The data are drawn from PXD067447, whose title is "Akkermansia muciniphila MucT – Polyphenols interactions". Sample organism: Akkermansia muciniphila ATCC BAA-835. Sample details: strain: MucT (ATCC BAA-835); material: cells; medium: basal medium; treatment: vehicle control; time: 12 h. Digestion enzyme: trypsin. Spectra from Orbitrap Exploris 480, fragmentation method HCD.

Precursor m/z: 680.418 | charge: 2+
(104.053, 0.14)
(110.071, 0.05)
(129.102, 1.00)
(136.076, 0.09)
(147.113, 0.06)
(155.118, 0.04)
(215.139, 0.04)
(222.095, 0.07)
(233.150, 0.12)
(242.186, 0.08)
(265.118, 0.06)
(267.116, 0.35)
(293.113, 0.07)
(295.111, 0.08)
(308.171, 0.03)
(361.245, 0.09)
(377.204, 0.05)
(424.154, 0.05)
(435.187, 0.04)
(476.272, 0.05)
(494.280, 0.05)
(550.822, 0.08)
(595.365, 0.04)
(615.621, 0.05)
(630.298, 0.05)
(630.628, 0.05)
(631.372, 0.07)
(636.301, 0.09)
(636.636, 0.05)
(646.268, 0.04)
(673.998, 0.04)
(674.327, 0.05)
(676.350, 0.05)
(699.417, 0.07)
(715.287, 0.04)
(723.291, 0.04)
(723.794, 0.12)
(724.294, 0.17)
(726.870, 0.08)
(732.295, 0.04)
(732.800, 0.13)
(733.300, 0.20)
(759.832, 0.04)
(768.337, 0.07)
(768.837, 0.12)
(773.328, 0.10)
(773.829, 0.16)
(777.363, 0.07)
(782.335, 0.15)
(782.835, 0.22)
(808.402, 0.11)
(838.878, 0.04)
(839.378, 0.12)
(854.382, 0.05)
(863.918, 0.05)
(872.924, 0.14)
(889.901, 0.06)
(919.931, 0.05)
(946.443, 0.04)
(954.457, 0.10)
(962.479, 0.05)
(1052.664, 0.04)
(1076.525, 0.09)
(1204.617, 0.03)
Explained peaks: imm(H) (110.071) | y1-H2O (129.102) | y1 (147.113) | y2-H2O (242.186) | b3 (308.171) | b9(2+) (494.280) | b10(2+) (550.822) | y10(2+) (595.365) | y9 (1052.664)
Assignment: IGHGLKPFHIIK
Confidence in the match: 90%
Modifications: none; Chemical formula: C66H106N18O13; Theoretical neutral mass: 1358.8187 Da; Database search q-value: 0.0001; Protein match: Sugar transferase (Amuc_2080, B2UPB8); Species: Akkermansia muciniphila